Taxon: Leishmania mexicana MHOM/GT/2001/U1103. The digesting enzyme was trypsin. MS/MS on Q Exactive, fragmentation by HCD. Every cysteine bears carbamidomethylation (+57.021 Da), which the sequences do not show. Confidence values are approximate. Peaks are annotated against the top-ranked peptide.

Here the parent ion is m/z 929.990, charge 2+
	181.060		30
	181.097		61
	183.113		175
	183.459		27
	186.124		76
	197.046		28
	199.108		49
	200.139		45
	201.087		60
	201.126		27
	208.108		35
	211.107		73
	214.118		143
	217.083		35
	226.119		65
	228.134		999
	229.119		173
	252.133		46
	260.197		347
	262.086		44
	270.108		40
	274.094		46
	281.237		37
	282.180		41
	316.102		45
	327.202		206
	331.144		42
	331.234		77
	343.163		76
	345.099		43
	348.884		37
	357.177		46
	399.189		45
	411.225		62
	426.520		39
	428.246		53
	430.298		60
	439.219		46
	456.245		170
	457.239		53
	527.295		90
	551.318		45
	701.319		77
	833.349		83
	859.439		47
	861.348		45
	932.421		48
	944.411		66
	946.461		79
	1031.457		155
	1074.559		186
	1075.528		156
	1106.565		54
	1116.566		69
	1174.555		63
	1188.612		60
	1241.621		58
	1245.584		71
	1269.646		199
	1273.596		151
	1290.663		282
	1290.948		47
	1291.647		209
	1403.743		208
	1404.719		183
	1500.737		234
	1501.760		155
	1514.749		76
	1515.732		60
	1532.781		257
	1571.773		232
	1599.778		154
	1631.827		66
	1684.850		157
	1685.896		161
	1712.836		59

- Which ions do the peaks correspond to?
  260.197: y2 | 331.234: y3 | 430.298: y4 | 1074.559: y9 | 1290.663: y11 | 1403.743: y12 | 1532.781: y13 | 1631.827: y14 | 228.134: b2 | 327.202: b3 | 456.245: b4 | 1269.646: b11 | 1599.778: b14 | 1712.836: b15 | 1273.596: y11-NH3 | 1514.749: y13-H2O | 1515.732: y13-NH3 | 211.107: b2-NH3 | 439.219: b4-NH3 | 551.318: b5-H2O | 200.139: a2 | 186.124: internal-NV-CO | 201.087: internal-EA | 214.118: internal-NV | 217.083: internal-SE | 229.119: internal-VE | 331.144: internal-CVA | 343.163: internal-NVE

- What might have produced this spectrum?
  LNVELSEARQECVALK, 99%

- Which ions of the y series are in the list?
  y2, y3, y4, y9, y11, y12, y13 and y14.

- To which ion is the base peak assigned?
  At m/z 228.134: b2, corresponding to the first 2 residues (LN), charge 1+.